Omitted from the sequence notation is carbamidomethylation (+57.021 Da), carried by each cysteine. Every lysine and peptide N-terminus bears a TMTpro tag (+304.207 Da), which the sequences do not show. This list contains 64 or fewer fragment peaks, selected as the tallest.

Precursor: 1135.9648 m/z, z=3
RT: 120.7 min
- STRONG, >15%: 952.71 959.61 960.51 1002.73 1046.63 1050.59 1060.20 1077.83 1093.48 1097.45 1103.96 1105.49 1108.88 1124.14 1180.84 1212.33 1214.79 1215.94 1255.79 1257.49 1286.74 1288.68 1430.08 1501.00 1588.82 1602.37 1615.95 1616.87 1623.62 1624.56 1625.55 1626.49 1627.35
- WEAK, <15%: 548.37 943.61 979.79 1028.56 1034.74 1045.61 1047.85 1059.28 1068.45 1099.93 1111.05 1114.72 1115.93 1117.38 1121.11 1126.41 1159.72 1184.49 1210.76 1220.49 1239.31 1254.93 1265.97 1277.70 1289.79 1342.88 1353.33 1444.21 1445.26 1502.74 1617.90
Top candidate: TIANMFGSSEKETIELSPTGRPK
Assignment confidence: very high, 99%
Calculated monoisotopic mass: 3404.8795 Da | Mass error: -2.0 ppm | Intensity explained: 27% | Backbone bonds with an ion: 11 of 22 | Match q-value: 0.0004 | Neutral mass: 3404.873 Da | Order not shown by the fragments: A3-G7, E10-E12, T13-I14, P18-R21, P22-K23
Ions assigned:
- 548.37: y2
- 943.61: b12-H2O++
- 952.71: b12++
- 959.61: y6
- 960.51: y6 iso1
- 1028.56: y7-H2O
- 1046.63: y7
- 1050.59: b14-H2O++
- 1097.45: y14++
- 1124.14: b15++
- 1126.41: b8
- 1159.72: y8
- 1180.84: b16++
- 1184.49: y16++
- 1288.68: y9
- 1289.79: y9 iso1
- 1430.08: b21++
- 1444.21: y21++
- 1501.00: y22++
- 1502.74: y11

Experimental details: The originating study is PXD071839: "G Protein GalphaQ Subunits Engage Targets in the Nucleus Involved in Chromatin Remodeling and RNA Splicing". The sample material stems from Homo sapiens. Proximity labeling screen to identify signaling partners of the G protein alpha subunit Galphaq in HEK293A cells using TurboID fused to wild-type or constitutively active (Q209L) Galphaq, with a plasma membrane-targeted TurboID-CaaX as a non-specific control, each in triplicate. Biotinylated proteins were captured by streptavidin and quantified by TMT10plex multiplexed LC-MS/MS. Sample details: strain: HEK293A; material: cells; extract: streptavidin pulldown of biotinylated proteins; multiplexed conditions: Galphaq(Q209L)-TurboID, Galphaq(wild type)-TurboID, TurboID-CaaX control. Protease: trypsin. Fragmentation: CID; instrument: Orbitrap Fusion. Expect fragment mass errors of up to 0.5 m/z.